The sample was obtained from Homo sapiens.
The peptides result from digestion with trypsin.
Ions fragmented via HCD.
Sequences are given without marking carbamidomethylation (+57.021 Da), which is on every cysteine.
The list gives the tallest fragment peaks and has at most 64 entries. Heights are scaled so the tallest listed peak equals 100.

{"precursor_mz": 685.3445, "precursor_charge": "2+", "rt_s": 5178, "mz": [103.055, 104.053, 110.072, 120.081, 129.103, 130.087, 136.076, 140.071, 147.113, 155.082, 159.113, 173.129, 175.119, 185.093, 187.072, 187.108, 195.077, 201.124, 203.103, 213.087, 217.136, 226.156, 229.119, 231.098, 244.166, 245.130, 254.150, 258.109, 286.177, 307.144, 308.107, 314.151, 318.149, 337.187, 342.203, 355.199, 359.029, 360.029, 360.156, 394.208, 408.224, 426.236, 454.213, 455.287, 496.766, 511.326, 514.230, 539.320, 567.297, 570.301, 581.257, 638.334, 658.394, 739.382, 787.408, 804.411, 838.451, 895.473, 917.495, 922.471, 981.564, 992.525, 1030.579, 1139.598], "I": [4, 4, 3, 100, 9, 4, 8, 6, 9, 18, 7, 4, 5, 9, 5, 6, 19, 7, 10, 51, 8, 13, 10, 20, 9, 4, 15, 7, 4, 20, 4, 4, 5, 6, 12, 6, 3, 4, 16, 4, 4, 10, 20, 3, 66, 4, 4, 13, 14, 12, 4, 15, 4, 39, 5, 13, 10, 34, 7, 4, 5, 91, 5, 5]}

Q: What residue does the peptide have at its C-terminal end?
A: Lysine (K)

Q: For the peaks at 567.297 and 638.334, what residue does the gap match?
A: It works out to 71.037, which fits alanine (A) (residue mass 71.037).

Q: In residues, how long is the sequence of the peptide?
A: It has 12 residues.

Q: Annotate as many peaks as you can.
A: y1 +K 147.113 | y2 +C 307.144 | y3 +F 454.213 | y4 +L 567.297 | y5 +A 638.334 | y6 +T 739.382 | y7 +V 838.451 | y8 +G 895.473 | y9 +P 992.525 | y9++ 496.766 | y10 +F 1139.598 | y10++ 570.301 | b2 +ET 231.098 | y1-H2O 129.103 | y1-NH3 130.087 | b2-H2O 213.087 | b3-H2O 360.156 | b5-H2O 514.230 | a2 203.103 | internal-PG 155.082 | internal-VT-CO 173.129 | internal-VT 201.124 | internal-FP 245.130 | internal-PGV 254.150 | internal-TAL 286.177 | internal-FC 308.107 | internal-PGVT 355.199 | internal-PGVTA 426.236 | internal-PGVTAL 539.320 | imm F 120.081

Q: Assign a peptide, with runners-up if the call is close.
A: ETFPGVTALFCK [99%]

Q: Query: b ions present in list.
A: b2.

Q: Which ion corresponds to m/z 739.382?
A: The ion at m/z 739.382 is y6, corresponding to the last 6 residues (TALFCK), charge 1+.

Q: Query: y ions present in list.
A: y1, y2, y3, y4, y5, y6, y7, y8, y9 and y10.

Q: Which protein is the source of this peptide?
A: Major histocompatibility complex class I-related protein 1 (MR1, Q95460), residues 212 to 223.